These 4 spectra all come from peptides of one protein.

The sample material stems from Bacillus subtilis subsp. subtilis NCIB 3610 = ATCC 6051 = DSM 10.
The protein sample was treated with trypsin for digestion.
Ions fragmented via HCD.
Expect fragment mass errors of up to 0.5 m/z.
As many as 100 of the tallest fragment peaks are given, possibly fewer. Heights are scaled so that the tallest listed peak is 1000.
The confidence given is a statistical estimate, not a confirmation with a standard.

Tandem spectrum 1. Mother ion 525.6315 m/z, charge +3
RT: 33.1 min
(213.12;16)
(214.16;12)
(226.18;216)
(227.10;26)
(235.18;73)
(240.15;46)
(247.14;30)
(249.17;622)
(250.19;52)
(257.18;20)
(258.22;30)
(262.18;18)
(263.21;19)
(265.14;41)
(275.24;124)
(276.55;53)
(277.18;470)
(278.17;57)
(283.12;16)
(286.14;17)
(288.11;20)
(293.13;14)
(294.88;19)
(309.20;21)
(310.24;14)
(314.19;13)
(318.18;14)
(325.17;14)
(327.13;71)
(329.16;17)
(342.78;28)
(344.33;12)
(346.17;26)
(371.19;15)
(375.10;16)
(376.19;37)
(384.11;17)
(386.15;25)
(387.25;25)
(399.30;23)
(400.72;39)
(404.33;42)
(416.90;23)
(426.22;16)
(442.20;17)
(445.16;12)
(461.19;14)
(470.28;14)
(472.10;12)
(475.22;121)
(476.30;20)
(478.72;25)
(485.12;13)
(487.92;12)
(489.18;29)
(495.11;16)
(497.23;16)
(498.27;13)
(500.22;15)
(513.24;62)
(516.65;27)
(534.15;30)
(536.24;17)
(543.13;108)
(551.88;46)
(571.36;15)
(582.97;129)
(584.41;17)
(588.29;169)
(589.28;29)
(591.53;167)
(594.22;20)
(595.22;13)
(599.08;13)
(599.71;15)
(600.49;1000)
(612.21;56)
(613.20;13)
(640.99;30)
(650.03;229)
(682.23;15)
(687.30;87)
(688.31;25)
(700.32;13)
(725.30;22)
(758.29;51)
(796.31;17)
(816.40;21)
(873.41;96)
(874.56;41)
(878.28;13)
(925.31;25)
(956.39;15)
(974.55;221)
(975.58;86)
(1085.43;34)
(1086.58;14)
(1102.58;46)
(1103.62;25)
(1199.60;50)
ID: IYVPQTGEVIAEKK
Confidence: 0.99
Annotated peaks: a2 = 249.17, y2-H2O = 257.18, y2-NH3 = 258.22, y2 = 275.24, b2 = 277.18, b3 = 376.19, y3-H2O = 386.15, y3 = 404.33, y4 = 475.22, y4 13C = 476.30, y10-H2O^2 or y10-NH3^2 = 543.13, y10^2 = 551.88, y5 = 588.29, y5 13C = 589.28, y11-H2O^2 = 591.53, y11^2 = 600.49, y12^2 = 650.03, y6 = 687.30, y6 13C = 688.31, y7 = 816.40, y8 = 873.41, y8 13C = 874.56, y9 = 974.55, y9 13C = 975.58, y10 = 1102.58, y10 13C = 1103.62, y11 = 1199.60

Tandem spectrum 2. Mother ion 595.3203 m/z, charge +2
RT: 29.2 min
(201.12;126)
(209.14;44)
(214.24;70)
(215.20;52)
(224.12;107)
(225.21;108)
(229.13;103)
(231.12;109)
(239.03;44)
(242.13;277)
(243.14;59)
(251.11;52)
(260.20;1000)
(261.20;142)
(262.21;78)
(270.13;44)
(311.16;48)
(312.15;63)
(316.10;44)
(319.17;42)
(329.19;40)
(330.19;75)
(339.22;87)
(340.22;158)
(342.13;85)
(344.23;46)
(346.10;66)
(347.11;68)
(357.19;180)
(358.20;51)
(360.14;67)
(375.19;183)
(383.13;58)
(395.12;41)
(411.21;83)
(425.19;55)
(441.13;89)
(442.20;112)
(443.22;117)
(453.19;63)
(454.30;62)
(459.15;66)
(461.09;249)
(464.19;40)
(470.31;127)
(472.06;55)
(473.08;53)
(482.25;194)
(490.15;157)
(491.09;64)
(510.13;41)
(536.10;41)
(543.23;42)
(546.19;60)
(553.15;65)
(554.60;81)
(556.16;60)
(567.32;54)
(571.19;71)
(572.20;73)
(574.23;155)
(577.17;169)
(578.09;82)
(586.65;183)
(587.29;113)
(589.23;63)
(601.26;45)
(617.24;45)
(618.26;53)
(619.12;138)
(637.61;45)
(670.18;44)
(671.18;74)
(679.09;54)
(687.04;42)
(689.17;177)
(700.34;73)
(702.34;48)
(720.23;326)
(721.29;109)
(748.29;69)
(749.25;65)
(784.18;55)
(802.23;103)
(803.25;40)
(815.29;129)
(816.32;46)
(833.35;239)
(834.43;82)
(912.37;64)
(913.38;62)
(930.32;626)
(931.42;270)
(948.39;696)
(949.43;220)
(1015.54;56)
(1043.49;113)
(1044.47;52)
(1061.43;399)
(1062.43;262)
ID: KLDLTEDDIK
Confidence: 0.99
Annotated peaks: b2-H2O = 224.12, b2 = 242.13, y2 = 260.20, a3 = 329.19, b3-H2O = 339.22, b3 = 357.19, y3 = 375.19, a4 = 442.20, b4-NH3 = 453.19, b4 = 470.31, y4 = 490.15, y4 13C = 491.09, b5 = 571.19, y5-H2O = 601.26, y5 = 619.12, b6 = 700.34, y6-H2O = 702.34, y6 = 720.23, y6 13C = 721.29, b7 = 815.29, y7 = 833.35, y7 13C = 834.43, b8-H2O = 912.37, b8 = 930.32, b8 13C = 931.42, y8 = 948.39, y8 13C = 949.43, b9 = 1043.49, y9 = 1061.43, y9 13C = 1062.43

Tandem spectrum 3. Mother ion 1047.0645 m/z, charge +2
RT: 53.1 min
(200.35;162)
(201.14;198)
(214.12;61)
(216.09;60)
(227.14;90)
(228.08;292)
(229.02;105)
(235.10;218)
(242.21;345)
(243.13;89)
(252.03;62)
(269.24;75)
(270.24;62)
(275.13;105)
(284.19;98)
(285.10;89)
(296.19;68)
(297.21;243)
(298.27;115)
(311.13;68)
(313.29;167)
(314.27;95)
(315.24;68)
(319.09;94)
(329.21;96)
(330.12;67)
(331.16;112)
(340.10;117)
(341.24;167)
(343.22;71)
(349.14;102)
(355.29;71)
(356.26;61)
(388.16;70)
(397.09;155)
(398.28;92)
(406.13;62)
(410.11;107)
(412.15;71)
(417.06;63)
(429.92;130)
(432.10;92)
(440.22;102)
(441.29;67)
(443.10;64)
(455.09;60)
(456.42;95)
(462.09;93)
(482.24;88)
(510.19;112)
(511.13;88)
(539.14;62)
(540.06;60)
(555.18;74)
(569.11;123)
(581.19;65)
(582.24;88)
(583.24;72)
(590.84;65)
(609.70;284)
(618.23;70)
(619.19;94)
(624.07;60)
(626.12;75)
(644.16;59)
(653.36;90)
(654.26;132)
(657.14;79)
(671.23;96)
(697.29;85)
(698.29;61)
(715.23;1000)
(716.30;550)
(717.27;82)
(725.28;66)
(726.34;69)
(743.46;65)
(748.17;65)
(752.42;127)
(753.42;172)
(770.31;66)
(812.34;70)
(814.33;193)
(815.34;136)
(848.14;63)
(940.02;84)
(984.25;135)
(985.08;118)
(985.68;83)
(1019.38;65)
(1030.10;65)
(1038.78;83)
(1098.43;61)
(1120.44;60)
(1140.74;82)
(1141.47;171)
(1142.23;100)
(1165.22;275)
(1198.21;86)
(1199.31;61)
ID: GLAVNTDVPEIGIVPGELGDK
Confidence: 0.99
Annotated peaks: a3 = 214.12, b3 = 242.21, a4 = 313.29, y3 = 319.09, b4 = 341.24, y4 = 432.10, b5 = 455.09, b6-NH3 = 539.14, y6 = 618.23, b7-H2O or y13-H2O^2 = 653.36, b7-NH3 = 654.26, b7 = 671.23, y7-H2O = 697.29, y7 = 715.23, y7 13C = 716.30, b8-H2O = 752.42, b8-NH3 = 753.42, b8 = 770.31, y8 = 814.33, y10 = 984.25

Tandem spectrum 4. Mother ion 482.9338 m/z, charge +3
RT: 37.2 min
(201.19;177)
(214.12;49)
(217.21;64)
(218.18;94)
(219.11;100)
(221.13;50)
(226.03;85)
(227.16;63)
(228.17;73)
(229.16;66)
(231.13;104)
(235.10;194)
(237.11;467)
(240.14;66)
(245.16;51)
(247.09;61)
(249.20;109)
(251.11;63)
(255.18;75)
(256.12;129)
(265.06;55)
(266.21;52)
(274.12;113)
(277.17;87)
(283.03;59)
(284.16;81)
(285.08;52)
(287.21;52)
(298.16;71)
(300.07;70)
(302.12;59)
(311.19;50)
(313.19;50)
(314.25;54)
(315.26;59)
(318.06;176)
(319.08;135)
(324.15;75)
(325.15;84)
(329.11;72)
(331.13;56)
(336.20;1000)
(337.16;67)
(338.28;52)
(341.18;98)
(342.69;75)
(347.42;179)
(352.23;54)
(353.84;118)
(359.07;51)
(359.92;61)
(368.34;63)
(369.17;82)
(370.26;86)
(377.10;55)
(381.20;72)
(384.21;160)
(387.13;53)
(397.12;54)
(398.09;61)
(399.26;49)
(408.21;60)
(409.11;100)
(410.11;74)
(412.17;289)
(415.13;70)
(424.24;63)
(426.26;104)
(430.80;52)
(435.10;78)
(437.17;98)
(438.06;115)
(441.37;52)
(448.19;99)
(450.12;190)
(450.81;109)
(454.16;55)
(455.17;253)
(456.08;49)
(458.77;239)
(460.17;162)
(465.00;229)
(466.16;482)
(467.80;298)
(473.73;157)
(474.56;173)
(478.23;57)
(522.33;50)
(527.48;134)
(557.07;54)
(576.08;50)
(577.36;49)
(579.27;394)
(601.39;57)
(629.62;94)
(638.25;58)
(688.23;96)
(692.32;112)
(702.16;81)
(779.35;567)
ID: IYVPQTGEVIAEK
Confidence: 0.95
Annotated peaks: y3 = 347.42

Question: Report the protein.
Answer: Penicillin-binding protein 3 (pbpC, P42971).

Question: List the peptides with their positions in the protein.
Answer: GLAVNTDVPEIGIVPGELGDK (169-189), KLDLTEDDIK (200-209), IYVPQTGEVIAEK (311-323), IYVPQTGEVIAEKK (311-324).

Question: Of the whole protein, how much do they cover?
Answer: The peptides cover 45 of the 668 residues, i.e. 7%.